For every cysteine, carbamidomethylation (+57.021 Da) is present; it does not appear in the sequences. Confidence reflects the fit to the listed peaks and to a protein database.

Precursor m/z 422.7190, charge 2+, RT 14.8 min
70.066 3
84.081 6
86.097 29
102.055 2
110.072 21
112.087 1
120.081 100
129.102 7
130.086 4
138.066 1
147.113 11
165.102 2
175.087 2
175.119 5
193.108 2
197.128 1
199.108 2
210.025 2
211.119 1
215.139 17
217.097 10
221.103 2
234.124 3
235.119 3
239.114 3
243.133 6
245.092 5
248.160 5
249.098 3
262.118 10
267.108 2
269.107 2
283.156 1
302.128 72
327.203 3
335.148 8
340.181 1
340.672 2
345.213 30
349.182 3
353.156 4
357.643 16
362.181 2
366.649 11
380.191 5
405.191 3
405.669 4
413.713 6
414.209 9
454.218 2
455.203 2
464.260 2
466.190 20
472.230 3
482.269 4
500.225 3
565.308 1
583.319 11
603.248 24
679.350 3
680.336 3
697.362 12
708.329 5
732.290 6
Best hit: FNTHPTK [0.99]
Error: -0.5 ppm | Bond coverage: 6 of 6 | Source protein: Collagen alpha-3(VI) chain (COL6A3, P12111) | Specificity: one end was not made by the enzyme | Stretches of unproven order: none
Annotation:
70.066 3 <Imm-P>
84.081 6 <Imm-K-NH3>
86.097 29 <?>
102.055 2 <?>
110.072 21 <Imm-H>
112.087 1 <?>
120.081 100 <Imm-F>
129.102 7 <y1-H2O>
130.086 4 <y1-NH3>
138.066 1 <?>
147.113 11 <y1>
165.102 2 <?>
175.087 2 <?>
175.119 5 <?>
193.108 2 <?>
197.128 1 <?>
199.108 2 <internal PT>
210.025 2 <?>
211.119 1 <internal TH-CO>
215.139 17 <?>
217.097 10 <?>
221.103 2 <internal TH-H2O>
234.124 3 <a2>
235.119 3 <internal HP>
239.114 3 <internal TH>
243.133 6 <?>
245.092 5 <b2-NH3>
248.160 5 <y2>
249.098 3 <?>
262.118 10 <b2>
267.108 2 <?>
269.107 2 <?>
283.156 1 <y5-H2O++>
302.128 72 <?>
327.203 3 <y3-H2O>
335.148 8 <internal NTH-H2O>
340.181 1 <y6-H2O++>
340.672 2 <y6-NH3++>
345.213 30 <y3>
349.182 3 <y6++>
353.156 4 <internal NTH>
357.643 16 <?>
362.181 2 <?>
366.649 11 <?>
380.191 5 <?>
405.191 3 <?>
405.669 4 <?>
413.713 6 <precursor-H2O++>
414.209 9 <precursor-NH3++>
454.218 2 <?>
455.203 2 <?>
464.260 2 <y4-H2O>
466.190 20 <?>
472.230 3 <a4>
482.269 4 <y4>
500.225 3 <b4>
565.308 1 <y5-H2O>
583.319 11 <y5>
603.248 24 <?>
679.350 3 <y6-H2O>
680.336 3 <y6-NH3>
697.362 12 <y6>
708.329 5 <?>
732.290 6 <?>

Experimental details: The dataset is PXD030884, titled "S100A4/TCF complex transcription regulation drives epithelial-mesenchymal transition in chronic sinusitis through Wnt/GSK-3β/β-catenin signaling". The sample under study is from Homo sapiens. Sample conditions: material: nasal mucosa tissue; clinical group: chronic rhinosinusitis. Enzyme: trypsin. Tandem mass spectra were obtained on Q Exactive HF by means of HCD fragmentation.